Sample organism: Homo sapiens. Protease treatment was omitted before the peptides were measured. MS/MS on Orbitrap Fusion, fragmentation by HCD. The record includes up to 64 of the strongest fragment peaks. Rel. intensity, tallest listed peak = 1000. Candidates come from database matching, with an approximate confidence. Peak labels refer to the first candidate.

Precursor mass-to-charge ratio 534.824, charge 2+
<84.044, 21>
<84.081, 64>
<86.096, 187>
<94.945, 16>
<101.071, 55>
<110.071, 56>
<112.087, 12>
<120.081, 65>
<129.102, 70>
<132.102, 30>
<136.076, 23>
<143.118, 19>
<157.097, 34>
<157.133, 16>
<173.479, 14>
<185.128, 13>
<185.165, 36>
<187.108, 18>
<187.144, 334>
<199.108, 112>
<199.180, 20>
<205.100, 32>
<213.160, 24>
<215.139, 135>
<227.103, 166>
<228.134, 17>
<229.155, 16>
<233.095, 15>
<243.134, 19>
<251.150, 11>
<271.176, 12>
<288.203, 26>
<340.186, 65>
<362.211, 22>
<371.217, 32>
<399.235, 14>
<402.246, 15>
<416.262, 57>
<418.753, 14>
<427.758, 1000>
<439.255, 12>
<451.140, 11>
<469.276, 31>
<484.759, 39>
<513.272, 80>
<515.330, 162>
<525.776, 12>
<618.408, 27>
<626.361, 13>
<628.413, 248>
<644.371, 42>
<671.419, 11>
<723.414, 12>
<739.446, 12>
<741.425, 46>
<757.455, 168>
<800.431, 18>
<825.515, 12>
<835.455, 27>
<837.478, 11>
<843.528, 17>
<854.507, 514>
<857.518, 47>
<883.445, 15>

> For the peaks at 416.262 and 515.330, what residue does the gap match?
The two peaks differ by 99.068; this matches valine (V), residue mass 99.068.

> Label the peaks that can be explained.
132.102,y1 +L
288.203,y2 +R
416.262,y3 +Q
515.330,y4 +V
628.413,y5 +L
757.455,y6 +E
854.507,y7 +P
427.758,y7^2
215.139,b2 +TL
469.276,b8^2
271.176,y2-NH3
399.235,y3-NH3
739.446,y6-H2O
837.478,y7-NH3
418.753,y7-H2O^2
187.144,a2
185.165,internal LV-CO
199.108,internal PE-CO
213.160,internal LV
227.103,internal PE
228.134,internal VQ
243.134,internal EL
340.186,internal LPE
439.255,internal PELV
723.414,internal PELVQR
84.044,E-H2O immonium
86.096,L/I immonium
101.071,Q immonium
112.087,R-NH3 immonium

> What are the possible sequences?
TLPELVQRL (99%)